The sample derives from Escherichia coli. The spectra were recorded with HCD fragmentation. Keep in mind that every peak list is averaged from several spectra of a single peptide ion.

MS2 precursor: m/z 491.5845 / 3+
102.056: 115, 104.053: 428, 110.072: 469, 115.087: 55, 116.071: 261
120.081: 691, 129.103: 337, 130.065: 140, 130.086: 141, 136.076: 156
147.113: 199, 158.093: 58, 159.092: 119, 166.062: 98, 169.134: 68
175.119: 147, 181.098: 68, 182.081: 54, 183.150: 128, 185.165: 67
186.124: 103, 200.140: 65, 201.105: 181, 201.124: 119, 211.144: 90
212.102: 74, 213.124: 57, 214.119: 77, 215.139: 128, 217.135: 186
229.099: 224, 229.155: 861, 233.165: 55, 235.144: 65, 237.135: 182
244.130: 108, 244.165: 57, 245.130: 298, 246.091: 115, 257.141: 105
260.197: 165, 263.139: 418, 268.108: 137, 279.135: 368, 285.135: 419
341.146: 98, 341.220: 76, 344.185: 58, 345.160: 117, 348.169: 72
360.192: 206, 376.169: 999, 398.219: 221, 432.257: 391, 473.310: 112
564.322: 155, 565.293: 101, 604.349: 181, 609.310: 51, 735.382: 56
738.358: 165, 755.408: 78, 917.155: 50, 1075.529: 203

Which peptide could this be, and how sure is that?
IFHPNEMMNVLK
ID confidence: 99%

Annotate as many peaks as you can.
120.081 imm F, 110.072 imm H, 104.053 imm M, 129.103 y(1)-H2O, 398.219 b(3), 1075.529 y(9), 147.113 y(1), 604.349 y(5), 738.358 b(6), 260.197 y(2), 130.086 y(1)-NH3, 345.160 int(MNV), 102.056 imm E, 473.310 y(4), 341.146 int(PNE), 233.165 a(2), 609.310 b(5)

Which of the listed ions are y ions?
y1, y2, y4, y5 and y9.

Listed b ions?
b3, b5 and b6.